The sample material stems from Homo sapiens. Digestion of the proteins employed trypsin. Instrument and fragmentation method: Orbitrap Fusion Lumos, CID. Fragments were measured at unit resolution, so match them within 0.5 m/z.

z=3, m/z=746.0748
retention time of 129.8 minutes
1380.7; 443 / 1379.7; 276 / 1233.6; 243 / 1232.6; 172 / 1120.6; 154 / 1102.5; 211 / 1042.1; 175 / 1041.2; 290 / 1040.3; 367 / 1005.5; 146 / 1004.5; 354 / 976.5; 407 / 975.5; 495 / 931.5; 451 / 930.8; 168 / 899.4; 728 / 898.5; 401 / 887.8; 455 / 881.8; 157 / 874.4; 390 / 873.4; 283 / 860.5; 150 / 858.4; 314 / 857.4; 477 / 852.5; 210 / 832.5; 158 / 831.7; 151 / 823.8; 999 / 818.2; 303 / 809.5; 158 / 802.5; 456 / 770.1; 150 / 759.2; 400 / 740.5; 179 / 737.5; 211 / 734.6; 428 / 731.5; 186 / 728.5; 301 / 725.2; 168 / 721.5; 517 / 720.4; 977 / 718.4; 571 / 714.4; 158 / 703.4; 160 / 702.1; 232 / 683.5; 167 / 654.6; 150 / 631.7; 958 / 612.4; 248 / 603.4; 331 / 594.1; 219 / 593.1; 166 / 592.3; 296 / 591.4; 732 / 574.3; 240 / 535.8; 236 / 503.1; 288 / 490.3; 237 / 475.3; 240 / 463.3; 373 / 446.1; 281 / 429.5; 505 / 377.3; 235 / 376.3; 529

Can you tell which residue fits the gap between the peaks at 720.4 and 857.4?
Peak-to-peak difference 137.0; matches histidine (H), residue mass 137.1.

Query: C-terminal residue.
K, lysine.

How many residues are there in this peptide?
15 residues long.

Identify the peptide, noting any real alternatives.
* [+229.1629]-FILQEDGSLFHEQSK[+229.1629]: 99%

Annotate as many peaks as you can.
376.3 y(1), 463.3 y(2), 591.4 y(3), 720.4 y(4), 857.4 y(5), 1004.5 y(6), 631.7 y(9)^2+, 874.4 y(13)^2+, 490.3 b(2), 603.4 b(3), 731.5 b(4), 860.5 b(5), 975.5 b(6), 1232.6 b(9), 1379.7 b(10), 759.2 b(11)^2+, 823.8 b(12)^2+, 887.8 b(13)^2+, 574.3 y(3)-NH3, 714.4 b(4)-NH3, 1102.5 b(8)-NH3, 503.1 y(6)^2+ or y(11)^3+, 930.8 b(14)^2+ or y(14)^2+, 592.3 y(3) 13C, 721.5 y(4) 13C, 858.4 y(5) 13C, 1005.5 y(6) 13C

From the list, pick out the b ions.
b2, b3, b4, b5, b6, b9, b10, b11, b12 and b13.